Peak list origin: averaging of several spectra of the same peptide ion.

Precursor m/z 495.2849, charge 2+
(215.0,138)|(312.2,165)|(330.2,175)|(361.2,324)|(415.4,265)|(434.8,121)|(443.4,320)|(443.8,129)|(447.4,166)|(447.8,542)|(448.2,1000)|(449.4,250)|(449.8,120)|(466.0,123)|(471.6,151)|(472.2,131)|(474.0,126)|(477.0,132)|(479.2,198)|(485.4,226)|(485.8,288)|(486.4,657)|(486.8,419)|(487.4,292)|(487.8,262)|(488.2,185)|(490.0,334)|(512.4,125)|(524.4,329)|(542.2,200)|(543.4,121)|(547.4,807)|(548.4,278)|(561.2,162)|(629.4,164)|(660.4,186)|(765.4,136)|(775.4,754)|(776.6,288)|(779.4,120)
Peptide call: LTDLVSSVR
How sure: 99%
Modified residues: none
Explained intensity: 52%
Cleavages seen: 5 of 8
Order taken from the database: L1-T2, S7-R9
Ions assigned: 361.2: y3 | 448.2: y4 | 547.4: y5 | 660.4: y6 | 775.4: y7 | 215.0: b2 | 330.2: b3 | 443.4: b4 | 542.2: b5 | 629.4: b6 | 312.2: b3-H2O | 486.4: p-H2O++ | 449.4: y4 M+1 | 548.4: y5 M+1 | 776.6: y7 M+1

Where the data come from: Taxonomy: Danio rerio. Fragmentation technique: CID. Expect fragment mass errors of up to 0.5 m/z.